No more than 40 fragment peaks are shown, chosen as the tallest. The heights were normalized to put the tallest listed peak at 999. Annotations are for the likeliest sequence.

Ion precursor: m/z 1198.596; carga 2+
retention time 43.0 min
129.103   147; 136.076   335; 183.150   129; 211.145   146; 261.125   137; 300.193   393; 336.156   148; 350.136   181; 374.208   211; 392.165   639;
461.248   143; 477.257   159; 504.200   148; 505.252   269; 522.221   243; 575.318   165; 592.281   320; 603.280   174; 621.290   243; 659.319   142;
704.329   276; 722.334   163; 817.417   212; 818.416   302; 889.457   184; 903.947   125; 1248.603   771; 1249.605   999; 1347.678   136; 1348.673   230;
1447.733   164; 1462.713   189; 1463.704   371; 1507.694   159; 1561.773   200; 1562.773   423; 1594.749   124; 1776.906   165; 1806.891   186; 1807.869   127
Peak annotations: {"y_1-H2O": 129.103, "Y immonium": 136.076, "b_3": 336.156, "YAD internal": 350.136, "b_5": 522.221, "y_6": 575.318, "b_6-H2O": 603.280, "b_6": 621.290, "b_7-H2O": 704.329, "b_7": 722.334, "b_8-H2O": 817.417, "y_8": 818.416, "y_9": 889.457, "y_12": 1248.603, "y_12 isotope": 1249.605, "y_13": 1347.678, "y_14": 1462.713, "y_15": 1561.773}
Best match: TAYADVTIVDVPFDAGWATAANK
Confidence in the match: high, 99%
Matched intensity: 51% | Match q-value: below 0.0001 | Order taken from the database: T1-Y3, A4-D5, P12-D14, G16-W17, A18-K23

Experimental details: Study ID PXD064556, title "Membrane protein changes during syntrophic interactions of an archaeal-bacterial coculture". The study's record names Nitratidesulfovibrio vulgaris str. Hildenborough and Methanococcus maripaludis S2. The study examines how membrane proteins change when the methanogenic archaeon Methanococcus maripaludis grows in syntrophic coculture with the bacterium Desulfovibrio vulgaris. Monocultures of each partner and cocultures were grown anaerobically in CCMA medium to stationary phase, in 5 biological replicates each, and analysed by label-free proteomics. Experimental condition: material: whole cells; medium: CCMA medium, anaerobic, 37 °C; time: stationary phase. The digesting enzyme was trypsin. Instrument = Orbitrap Exploris 480; fragmentation = HCD.